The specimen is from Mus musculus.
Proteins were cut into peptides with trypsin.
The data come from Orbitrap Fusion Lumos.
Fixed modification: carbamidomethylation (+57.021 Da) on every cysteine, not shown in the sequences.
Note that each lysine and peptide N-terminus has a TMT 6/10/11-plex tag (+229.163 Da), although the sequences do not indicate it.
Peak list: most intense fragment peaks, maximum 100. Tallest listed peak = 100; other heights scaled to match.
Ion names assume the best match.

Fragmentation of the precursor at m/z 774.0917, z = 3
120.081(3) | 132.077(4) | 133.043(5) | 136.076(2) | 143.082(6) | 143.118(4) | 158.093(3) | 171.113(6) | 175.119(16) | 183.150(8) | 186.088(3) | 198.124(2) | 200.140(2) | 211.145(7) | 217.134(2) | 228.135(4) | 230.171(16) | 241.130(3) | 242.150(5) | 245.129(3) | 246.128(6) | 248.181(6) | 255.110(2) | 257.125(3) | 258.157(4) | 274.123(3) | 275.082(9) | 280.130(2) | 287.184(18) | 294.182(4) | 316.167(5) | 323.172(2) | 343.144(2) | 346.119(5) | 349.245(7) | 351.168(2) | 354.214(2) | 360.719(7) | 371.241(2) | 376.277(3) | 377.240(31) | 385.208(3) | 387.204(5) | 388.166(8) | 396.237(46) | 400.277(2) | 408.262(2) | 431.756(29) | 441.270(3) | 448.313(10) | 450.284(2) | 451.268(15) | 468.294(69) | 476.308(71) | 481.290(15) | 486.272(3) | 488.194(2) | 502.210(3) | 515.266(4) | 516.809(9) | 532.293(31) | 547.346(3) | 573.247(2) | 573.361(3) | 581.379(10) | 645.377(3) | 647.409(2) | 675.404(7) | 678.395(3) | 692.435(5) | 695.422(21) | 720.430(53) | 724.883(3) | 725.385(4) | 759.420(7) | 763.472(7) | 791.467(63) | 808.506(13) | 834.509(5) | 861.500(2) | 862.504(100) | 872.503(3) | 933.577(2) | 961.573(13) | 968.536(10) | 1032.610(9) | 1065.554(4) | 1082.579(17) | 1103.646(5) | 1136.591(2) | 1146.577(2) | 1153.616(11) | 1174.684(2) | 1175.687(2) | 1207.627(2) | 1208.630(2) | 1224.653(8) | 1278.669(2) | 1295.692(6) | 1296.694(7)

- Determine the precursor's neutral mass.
  2319.253 Da; that is (m/z − 1.00728) times 3.

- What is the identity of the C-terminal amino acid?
  Arginine, written R.

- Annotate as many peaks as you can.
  [(120.081, "immonium F"), (133.043, "immonium C(cam)"), (143.082, "internal AA"), (143.118, "internal AV-CO"), (158.093, "y1-NH3"), (171.113, "internal AV"), (175.119, "y1"), (183.150, "internal IP-CO"), (186.088, "internal AN"), (200.140, "internal IN-CO"), (211.145, "internal IP"), (217.134, "internal PF-CO"), (228.135, "internal IN"), (230.171, "intact tag"), (242.150, "internal AAV"), (245.129, "internal PF"), (246.128, "internal CI-CO"), (257.125, "internal AAN"), (258.157, "y2-CH4SO"), (274.123, "internal CI"), (275.082, "internal NC"), (316.167, "internal PFA"), (346.119, "internal ANC"), (349.245, "a1"), (371.241, "y3-CH4SO"), (377.240, "b1"), (387.204, "internal PFAA"), (388.166, "internal NCI"), (448.313, "a2"), (468.294, "y4-CH4SO"), (476.308, "b2"), (486.272, "internal PFAAV"), (502.210, "internal NCIN"), (515.266, "y4-NH3"), (532.293, "y4"), (573.361, "b3"), (581.379, "y5-CH4SO"), (645.377, "y5"), (692.435, "a4"), (695.422, "y6-CH4SO"), (720.430, "b4"), (759.420, "y6"), (763.472, "a5"), (791.467, "b5"), (808.506, "y7-CH4SO"), (834.509, "a6"), (862.504, "b6"), (872.503, "y7"), (933.577, "a7"), (961.573, "b7"), (968.536, "y8-CH4SO"), (1032.610, "b8"), (1082.579, "y9-CH4SO"), (1103.646, "b9"), (1146.577, "y9"), (1153.616, "y10-CH4SO"), (1174.684, "b10"), (1175.687, "b10 iso1"), (1224.653, "y11-CH4SO"), (1295.692, "y12-CH4SO"), (1296.694, "y12-CH4SO iso1")]

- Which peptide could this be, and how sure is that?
  FVPFAAVAAANCINIPLM[Oxidation]R
Reliability: 99%

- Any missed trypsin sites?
  None present.